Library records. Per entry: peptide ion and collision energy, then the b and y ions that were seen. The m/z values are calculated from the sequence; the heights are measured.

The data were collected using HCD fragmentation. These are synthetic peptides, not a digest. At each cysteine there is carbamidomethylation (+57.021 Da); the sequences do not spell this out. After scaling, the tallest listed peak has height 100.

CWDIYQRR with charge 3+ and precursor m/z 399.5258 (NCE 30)
175.119 Th / 15 = y1
230.143 Th / 2 = y3²⁺
311.675 Th / 16 = y4²⁺
347.117 Th / 1 = b2
368.217 Th / 61 = y5²⁺
425.730 Th / 100 = y6²⁺
459.279 Th / 1 = y3
462.144 Th / 2 = b3
518.770 Th / 36 = y7²⁺
622.342 Th / 3 = y4

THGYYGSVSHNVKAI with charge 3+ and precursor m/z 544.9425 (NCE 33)
132.102 Th / 30 = y1
203.139 Th / 31 = y2
239.114 Th / 100 = b2
296.135 Th / 17 = b3
331.234 Th / 15 = y3
340.145 Th / 3 = b6²⁺
341.206 Th / 15 = y6²⁺
383.661 Th / 2 = b7²⁺
384.722 Th / 11 = y7²⁺
430.302 Th / 3 = y4
434.256 Th / 2 = y8²⁺
459.199 Th / 12 = b4
477.772 Th / 1 = y9²⁺
506.283 Th / 7 = y10²⁺
544.345 Th / 10 = y5
587.814 Th / 14 = y11²⁺
602.263 Th / 34 = b11²⁺
622.262 Th / 7 = b5
651.797 Th / 19 = b12²⁺
669.346 Th / 2 = y12²⁺
679.283 Th / 8 = b6
681.404 Th / 8 = y6
697.857 Th / 22 = y13²⁺
715.844 Th / 10 = b13²⁺
751.363 Th / 7 = b14²⁺
766.315 Th / 14 = b7
768.436 Th / 16 = y7
865.384 Th / 5 = b8
867.505 Th / 4 = y8
952.416 Th / 6 = b9
954.537 Th / 4 = y9
1011.558 Th / 11 = y10
1174.621 Th / 4 = y11
1302.586 Th / 1 = b12

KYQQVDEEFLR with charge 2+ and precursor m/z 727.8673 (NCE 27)
175.119 Th / 30 = y1
288.203 Th / 9 = y2
292.166 Th / 37 = b2
420.224 Th / 25 = b3
435.271 Th / 24 = y3
548.283 Th / 4 = b4
564.314 Th / 27 = y4
582.288 Th / 5 = y9²⁺
647.351 Th / 21 = b5
663.820 Th / 15 = y10²⁺
693.357 Th / 66 = y5
762.378 Th / 31 = b6
808.384 Th / 92 = y6
891.421 Th / 11 = b7
907.452 Th / 88 = y7
1020.463 Th / 13 = b8
1035.510 Th / 98 = y8
1163.569 Th / 100 = y9
1280.616 Th / 9 = b10
1326.632 Th / 96 = y10

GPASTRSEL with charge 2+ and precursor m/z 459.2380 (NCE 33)
132.102 Th / 5 = y1
155.081 Th / 44 = b2
226.119 Th / 10 = b3
313.151 Th / 2 = b4
393.691 Th / 1 = b8²⁺
430.727 Th / 14 = y8²⁺
504.278 Th / 3 = y4
570.299 Th / 3 = b6
605.325 Th / 21 = y5
657.331 Th / 2 = b7
692.357 Th / 70 = y6
763.394 Th / 100 = y7
786.374 Th / 5 = b8
860.447 Th / 2 = y8